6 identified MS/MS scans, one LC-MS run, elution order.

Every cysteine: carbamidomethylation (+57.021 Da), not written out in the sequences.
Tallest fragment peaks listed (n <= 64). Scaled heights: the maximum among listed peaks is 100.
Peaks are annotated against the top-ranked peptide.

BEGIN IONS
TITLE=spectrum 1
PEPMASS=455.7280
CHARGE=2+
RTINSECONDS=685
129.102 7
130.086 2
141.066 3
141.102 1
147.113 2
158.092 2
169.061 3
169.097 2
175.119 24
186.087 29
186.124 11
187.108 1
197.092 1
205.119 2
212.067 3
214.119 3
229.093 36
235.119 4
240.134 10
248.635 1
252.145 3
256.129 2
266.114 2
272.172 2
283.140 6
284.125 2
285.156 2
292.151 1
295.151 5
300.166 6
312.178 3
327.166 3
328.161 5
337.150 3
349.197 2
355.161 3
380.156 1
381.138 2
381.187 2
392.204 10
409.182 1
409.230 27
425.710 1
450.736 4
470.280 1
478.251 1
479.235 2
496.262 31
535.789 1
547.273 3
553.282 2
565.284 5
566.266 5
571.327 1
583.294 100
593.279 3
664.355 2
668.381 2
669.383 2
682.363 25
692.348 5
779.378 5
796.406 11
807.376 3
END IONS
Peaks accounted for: y1-NH3 (158.092), int VS-H2O (169.097), y1 (175.119), int NV-CO (186.124), int VS (187.108), b2-NH3 (212.067), int NV (214.119), b2 (229.093), int PH (235.119), y4²⁺ (248.635), y5²⁺ (292.151), y2-NH3 (295.151), a3 (300.166), y2 (312.178), b3 (328.161), y3-NH3 (392.204), int SSPH (409.182), y3 (409.230), y4-H2O (478.251), y4-NH3 (479.235), y4 (496.262), y5-H2O (565.284), y5-NH3 (566.266), y5 (583.294), y6-H2O (664.355), y6 (682.363), y7-NH3 (779.378), y7 (796.406)
Interpretation: [Carbamyl]-ANVSSPHR (confidence 99%)
Monoisotopic mass: 909.4417 Da; Explained intensity: 73%; From protein: Proteasome inhibitor PI31 subunit (PSMF1, Q92530); Position in protein: 149-156

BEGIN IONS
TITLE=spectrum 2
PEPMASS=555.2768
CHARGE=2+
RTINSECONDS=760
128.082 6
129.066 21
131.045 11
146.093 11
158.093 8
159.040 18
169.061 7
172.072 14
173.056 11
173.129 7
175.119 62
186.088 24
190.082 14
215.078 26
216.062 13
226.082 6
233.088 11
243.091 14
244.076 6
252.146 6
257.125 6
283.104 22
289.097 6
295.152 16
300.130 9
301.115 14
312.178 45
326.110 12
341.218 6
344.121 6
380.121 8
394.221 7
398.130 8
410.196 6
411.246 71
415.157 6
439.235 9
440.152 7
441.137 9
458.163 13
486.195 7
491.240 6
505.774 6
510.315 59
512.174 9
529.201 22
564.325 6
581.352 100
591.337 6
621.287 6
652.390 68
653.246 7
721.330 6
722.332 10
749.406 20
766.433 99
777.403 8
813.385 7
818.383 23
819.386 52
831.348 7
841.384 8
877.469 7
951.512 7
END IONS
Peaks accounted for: a1 (131.045), y1-NH3 (158.093), b1 (159.040), y1 (175.119), int GQ (186.088), b2 (216.062), int NAA (257.125), y2-NH3 (295.152), int GQN (300.130), y2 (312.178), b3-H2O (326.110), int AAVV (341.218), b3 (344.121), y3-NH3 (394.221), y3 (411.246), y8-NH3²⁺ (439.235), b4-H2O (440.152), b4-NH3 (441.137), b4 (458.163), y4 (510.315), b5-NH3 (512.174), b5 (529.201), y5-NH3 (564.325), y5 (581.352), y6 (652.390), y7-NH3 (749.406), y7 (766.433), y8-NH3 (877.469), y9 (951.512)
Interpretation: [Carbamyl]-N[Deamidated]GQNAAVVHR (confidence 99%)
Monoisotopic mass: 1108.5374 Da; Explained intensity: 66%; From protein: Torsin-1A-interacting protein 1 (TOR1AIP1, Q5JTV8); Position in protein: 471-480

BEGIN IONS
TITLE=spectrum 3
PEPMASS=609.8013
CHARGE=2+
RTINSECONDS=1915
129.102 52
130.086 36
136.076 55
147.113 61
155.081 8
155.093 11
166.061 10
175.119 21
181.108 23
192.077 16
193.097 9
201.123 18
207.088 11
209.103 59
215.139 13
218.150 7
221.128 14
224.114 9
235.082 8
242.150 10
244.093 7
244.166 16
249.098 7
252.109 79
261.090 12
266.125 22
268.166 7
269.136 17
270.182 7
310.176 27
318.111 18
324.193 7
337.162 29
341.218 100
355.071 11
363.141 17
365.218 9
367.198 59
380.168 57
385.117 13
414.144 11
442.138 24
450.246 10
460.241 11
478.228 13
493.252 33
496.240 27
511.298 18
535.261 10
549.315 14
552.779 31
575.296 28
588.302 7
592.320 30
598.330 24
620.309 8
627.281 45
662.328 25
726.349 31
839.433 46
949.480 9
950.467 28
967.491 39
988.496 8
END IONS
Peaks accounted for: y1-H2O (129.102), y1-NH3 (130.086), immonium Y (136.076), y1 (147.113), a2 (224.114), int QL (242.150), b2 (252.109), int ME (261.090), int HQ (266.125), y2 (310.176), int MEG (318.111), int QLV (341.218), b3-NH3 (363.141), y3 (367.198), b3 (380.168), y4-H2O (478.228), b4 (493.252), y4 (496.240), y9²⁺ (552.779), b5-NH3 (575.296), b5 (592.320), y5 (627.281), y6 (726.349), y7 (839.433), y8-H2O (949.480), y8-NH3 (950.467), y8 (967.491)
Interpretation: [Carbamyl]-AHQLVMEGYK (confidence 99%)
Monoisotopic mass: 1217.5863 Da; Explained intensity: 65%; From protein: Serine/threonine-protein phosphatase 4 catalytic subunit (PPP4C, P60510); Position in protein: 237-246

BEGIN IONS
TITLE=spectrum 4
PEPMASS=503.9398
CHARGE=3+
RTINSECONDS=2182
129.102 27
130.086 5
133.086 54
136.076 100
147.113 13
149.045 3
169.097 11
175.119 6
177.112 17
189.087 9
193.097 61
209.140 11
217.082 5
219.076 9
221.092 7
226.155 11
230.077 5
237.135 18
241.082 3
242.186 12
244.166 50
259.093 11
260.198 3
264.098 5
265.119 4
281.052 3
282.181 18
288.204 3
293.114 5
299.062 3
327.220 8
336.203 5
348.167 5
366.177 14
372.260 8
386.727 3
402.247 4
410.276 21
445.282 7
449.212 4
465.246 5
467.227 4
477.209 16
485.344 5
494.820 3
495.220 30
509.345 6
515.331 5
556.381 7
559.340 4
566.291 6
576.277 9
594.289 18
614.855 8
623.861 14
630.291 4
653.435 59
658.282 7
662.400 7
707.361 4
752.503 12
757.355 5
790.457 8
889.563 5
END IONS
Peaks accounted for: y1-H2O (129.102), y1-NH3 (130.086), immonium Y (136.076), y1 (147.113), y2-H2O (226.155), y2 (244.166), b2 (264.098), int PAL (282.181), y6²⁺ (327.220), int VHV (336.203), int EVH-H2O (348.167), int EVH (366.177), y3 (372.260), int PALK (410.276), y8²⁺ (445.282), int EVHV (465.246), y4 (485.344), y9²⁺ (494.820), int EEVH (495.220), y5 (556.381), y10²⁺ (559.340), y11-H2O²⁺ (614.855), y11²⁺ (623.861), y6 (653.435), y7 (752.503), y8 (889.563)
Interpretation: [Carbamyl]-GYEEVHVPALKPK (confidence 99%)
Monoisotopic mass: 1508.7987 Da; Explained intensity: 54%; From protein: U5 small nuclear ribonucleoprotein 200 kDa helicase (SNRNP200, O75643); Position in protein: 441-453

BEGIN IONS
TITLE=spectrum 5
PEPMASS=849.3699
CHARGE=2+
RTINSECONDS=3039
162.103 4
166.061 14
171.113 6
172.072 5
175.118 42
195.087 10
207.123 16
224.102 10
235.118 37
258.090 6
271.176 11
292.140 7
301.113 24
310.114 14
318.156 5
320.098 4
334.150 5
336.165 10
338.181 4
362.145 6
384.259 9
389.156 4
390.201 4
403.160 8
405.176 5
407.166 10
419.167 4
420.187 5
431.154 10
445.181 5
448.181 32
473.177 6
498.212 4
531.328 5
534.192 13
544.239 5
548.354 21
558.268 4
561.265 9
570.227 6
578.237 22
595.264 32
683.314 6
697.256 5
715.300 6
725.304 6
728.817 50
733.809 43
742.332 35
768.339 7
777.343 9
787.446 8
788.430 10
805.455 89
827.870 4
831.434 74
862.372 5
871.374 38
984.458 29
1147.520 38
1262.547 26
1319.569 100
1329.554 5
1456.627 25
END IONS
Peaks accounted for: y1 (175.118), int HG (195.087), int PH-CO (207.123), b2-H2O (224.102), int PH (235.118), int PC (258.090), int PHG (292.140), int HGD (310.114), y2 (338.181), int IEF (390.201), int PHGD (407.166), int HGDY (473.177), y3 (498.212), int PHGDY (570.227), y4-NH3 (578.237), y4 (595.264), int PHGDYI (683.314), y5-NH3 (725.304), y11²⁺ (728.817), y5 (742.332), y12-H2O²⁺ (768.339), y12²⁺ (777.343), y6 (871.374), y7 (984.458), y8 (1147.520), y9 (1262.547), y10 (1319.569), y11 (1456.627)
Interpretation: [Carbamyl]-TPHGDYIEFPCYR (confidence 99%)
Monoisotopic mass: 1696.7304 Da; Explained intensity: 56%; From protein: Polyunsaturated fatty acid 5-lipoxygenase (ALOX5, P09917); Position in protein: 90-102

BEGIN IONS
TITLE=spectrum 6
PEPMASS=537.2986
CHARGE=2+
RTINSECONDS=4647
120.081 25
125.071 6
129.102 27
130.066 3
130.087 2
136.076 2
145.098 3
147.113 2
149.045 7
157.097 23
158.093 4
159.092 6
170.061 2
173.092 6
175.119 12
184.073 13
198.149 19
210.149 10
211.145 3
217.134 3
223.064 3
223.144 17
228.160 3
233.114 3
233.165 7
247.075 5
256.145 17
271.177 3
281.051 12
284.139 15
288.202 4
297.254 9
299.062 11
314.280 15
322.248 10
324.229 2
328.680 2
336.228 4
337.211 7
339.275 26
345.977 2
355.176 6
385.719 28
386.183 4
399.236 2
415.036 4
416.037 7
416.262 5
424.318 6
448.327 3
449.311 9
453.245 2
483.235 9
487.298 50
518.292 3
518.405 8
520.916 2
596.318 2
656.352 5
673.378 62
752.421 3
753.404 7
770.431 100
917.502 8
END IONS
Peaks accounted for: immonium F (120.081), a1 (129.102), b1 (157.097), y1-NH3 (158.093), immonium W (159.092), y1 (175.119), int PW-CO (256.145), y2-NH3 (271.177), int PW (284.139), y2 (288.202), y5-NH3²⁺ (328.680), int PWA (355.176), y6²⁺ (385.719), int WAQ (386.183), y3-NH3 (399.236), y3 (416.262), int PWAQ (483.235), y4 (487.298), int PWAQI (596.318), y5-NH3 (656.352), y5 (673.378), y6-NH3 (753.404), y6 (770.431), y7 (917.502)
Interpretation: [Carbamyl]-LFPWAQIR (confidence 99%)
Monoisotopic mass: 1072.5818 Da; Explained intensity: 62%; From protein: Leucyl-cystinyl aminopeptidase (LNPEP, Q9UIQ6); Position in protein: 160-167

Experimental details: Organism: Homo sapiens. Proteins were digested with trypsin. Acquired with HCD fragmentation.